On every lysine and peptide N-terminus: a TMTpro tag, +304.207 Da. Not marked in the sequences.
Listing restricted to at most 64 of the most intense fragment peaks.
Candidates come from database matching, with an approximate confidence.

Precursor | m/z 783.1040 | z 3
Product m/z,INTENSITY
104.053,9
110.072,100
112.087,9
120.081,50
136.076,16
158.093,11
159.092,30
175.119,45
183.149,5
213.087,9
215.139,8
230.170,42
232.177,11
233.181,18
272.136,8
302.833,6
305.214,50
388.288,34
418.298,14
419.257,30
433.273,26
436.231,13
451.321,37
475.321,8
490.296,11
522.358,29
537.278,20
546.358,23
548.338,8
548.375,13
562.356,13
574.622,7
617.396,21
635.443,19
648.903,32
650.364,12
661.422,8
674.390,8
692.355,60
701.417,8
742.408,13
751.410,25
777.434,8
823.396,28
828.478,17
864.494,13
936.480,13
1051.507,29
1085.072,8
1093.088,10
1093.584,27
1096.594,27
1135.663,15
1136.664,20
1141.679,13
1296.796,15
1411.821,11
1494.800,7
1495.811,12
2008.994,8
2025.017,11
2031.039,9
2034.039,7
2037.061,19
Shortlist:
1. NASDMIDKLTLTFNR	99%
PTMs: only the fixed ones | Theoretical neutral mass: 2346.2863 Da | Precursor error: +1.7 ppm | Explained intensity: 43% | Residues the ladder does not order: S3-D4, F13-N14
Annotated peaks:
104.053: immonium M
112.087: immonium R-NH3
120.081: immonium F
158.093: y_1-NH3
175.119: y_1
272.136: y_2-NH3
305.214: intact tag
419.257: b_1
436.231: y_3
490.296: b_2
537.278: y_4
648.903: y_8 2+
650.364: y_5
661.422: internal IDK
692.355: b_4
742.408: b_8 2+
751.410: y_6
777.434: prec-NH3 3+
823.396: b_5
828.478: y_11 2+
864.494: y_7
936.480: b_6
1051.507: b_7
1296.796: y_8
1411.821: y_9

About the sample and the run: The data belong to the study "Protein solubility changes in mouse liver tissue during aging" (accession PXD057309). The analysed material came from Mus musculus. Sample details: run type: fraction series; material: liver; fraction: 15. The enzyme used for digestion was trypsin. The mass spectrometer used was Orbitrap Exploris 480, with HCD as the fragmentation method.